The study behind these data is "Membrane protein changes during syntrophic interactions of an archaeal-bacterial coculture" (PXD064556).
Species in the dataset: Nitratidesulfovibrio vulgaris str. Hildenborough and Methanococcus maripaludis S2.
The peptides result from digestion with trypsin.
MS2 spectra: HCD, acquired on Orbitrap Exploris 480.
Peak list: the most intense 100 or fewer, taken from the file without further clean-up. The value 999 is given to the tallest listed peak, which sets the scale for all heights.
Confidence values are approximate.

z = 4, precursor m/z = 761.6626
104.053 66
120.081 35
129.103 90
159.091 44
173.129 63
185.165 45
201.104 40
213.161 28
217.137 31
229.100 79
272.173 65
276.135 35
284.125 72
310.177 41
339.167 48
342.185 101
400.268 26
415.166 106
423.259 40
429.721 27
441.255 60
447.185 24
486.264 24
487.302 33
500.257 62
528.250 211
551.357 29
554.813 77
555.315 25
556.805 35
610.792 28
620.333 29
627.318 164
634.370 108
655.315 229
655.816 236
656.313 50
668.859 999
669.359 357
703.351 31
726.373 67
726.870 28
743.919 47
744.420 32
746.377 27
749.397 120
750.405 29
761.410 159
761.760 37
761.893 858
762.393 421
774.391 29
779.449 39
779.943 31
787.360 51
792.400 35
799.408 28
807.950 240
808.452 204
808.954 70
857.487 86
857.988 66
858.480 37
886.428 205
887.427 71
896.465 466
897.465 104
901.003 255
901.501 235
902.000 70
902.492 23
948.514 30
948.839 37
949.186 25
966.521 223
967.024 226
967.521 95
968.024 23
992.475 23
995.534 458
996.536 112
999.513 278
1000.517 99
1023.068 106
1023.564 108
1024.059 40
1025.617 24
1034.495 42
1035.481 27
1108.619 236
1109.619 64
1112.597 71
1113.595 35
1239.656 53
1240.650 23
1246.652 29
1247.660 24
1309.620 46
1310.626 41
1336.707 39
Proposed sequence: SLNNDKDVIIMSVGAFADKDLFVKLYK
P(correct): 0.99
Mods: none; Molecular formula: C139H223N33O41S; Calculated monoisotopic mass: 3042.6100 Da; Precursor mass error: +3.7 ppm; Bonds covered: 14 of 26; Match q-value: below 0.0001; From protein: L-aspartate dehydrogenase (nadX, Q6LZ92); Location: 83-109; Species: Methanococcus maripaludis
Peak annotations: 310.177 y2 | 423.259 y3 | 551.357 y4 | 1025.617 y8 | 743.919 y12^2 | 779.449 y13^2 | 807.950 y14^2 | 857.487 y15^2 | 901.003 y16^2 | 966.521 y17^2 | 1023.068 y18^2 | 948.514 y25^3 | 787.360 b7 | 886.428 b8 | 999.513 b9 | 500.257 b9^2 | 1112.597 b10 | 556.805 b10^2 | 129.103 y1-18 | 655.315 b6-17 | 173.129 a2 | 276.135 internal-GAF | 104.053 imm(M) | 120.081 imm(F) | 656.313 b6-17 isotope | 744.420 y12^2 isotope | 808.452 y14^2 isotope | 808.954 y14^2 2nd isotope | 857.988 y15^2 isotope | 887.427 b8 isotope | 901.501 y16^2 isotope | 902.000 y16^2 2nd isotope | 967.024 y17^2 isotope | 967.521 y17^2 2nd isotope | 968.024 y17^2 3rd isotope | 1000.517 b9 isotope | 1023.564 y18^2 isotope | 1024.059 y18^2 2nd isotope | 1113.595 b10 isotope